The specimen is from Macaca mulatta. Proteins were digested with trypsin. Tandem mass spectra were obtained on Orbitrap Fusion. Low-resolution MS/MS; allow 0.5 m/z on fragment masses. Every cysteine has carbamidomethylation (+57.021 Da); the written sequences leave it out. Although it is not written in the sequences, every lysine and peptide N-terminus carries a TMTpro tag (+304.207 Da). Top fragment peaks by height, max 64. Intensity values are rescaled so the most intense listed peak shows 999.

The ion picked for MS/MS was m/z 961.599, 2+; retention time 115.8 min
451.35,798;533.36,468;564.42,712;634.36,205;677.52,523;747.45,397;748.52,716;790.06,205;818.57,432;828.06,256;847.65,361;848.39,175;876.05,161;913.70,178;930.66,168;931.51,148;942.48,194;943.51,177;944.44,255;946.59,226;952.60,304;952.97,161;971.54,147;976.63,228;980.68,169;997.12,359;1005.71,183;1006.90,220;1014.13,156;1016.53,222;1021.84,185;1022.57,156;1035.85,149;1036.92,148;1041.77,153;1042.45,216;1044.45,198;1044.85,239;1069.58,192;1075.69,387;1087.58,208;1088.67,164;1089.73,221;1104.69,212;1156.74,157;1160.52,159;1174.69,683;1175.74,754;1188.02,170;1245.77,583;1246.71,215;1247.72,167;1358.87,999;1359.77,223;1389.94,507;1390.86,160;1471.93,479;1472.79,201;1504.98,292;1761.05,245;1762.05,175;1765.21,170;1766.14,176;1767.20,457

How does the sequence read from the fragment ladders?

The precursor m/z of 961.599 at charge 2+ translates to a neutral mass of 1921.183 Da.

We read the y series from the C-terminus, starting from water plus a proton (19.018):
y1 451.35: +432.33 = K(+304.21)
y2 564.42: +113.07 = L/I
y3 677.52: +113.10 = L/I
y4 748.52: +71.00 = A
y5 847.65: +99.13 = V
y6 976.63: +128.98 = E
y7 1104.69: +128.06 = Q
y8 1175.74: +71.05 = A
y10 1389.94: +214.20 = a gap consistent with D + V, or L/I + T
y11 1504.98: +115.04 = D
Mass difference, last y ion to MH+: 417.21 = L/I with the terminal +304.21

b series | from N-terminus | start H+ (1.007):
b2 533.36: +532.35 = a gap consistent with D + L/I, or E + V, or M + P, or N + N, after taking off the terminal +304.21
b3 634.36: +101.00 = T
b4 747.45: +113.09 = L/I
b5 818.57: +71.12 = A
b6 946.59: +128.02 = Q
b7 1075.69: +129.10 = E
b8 1174.69: +99.00 = V
b9 1245.77: +71.08 = A
b10 1358.87: +113.10 = L/I
b11 1471.93: +113.06 = L/I
Subtracting water and the last b ion from MH+: 432.25 = K(+304.21)

With a calculated mass of 1921.175 Da, LDTLAQEVALLK is the matched peptide. Caveat: nothing in these steps tells L from I.

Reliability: very high
Fragment annotation: 451.35 [y1+], 533.36 [b2+], 564.42 [y2+], 634.36 [b3+], 677.52 [y3+], 747.45 [b4+], 748.52 [y4+], 818.57 [b5+], 847.65 [y5+], 946.59 [b6+], 952.60 [precursor-H2O++], 976.63 [y6+], 1075.69 [b7+], 1104.69 [y7+], 1156.74 [b8-H2O+], 1174.69 [b8+], 1175.74 [y8+], 1245.77 [b9+], 1246.71 [b9+ iso1], 1358.87 [b10+], 1359.77 [b10+ iso1], 1389.94 [y10+], 1390.86 [y10+ iso1], 1471.93 [b11+], 1472.79 [b11+ iso1], 1504.98 [y11+]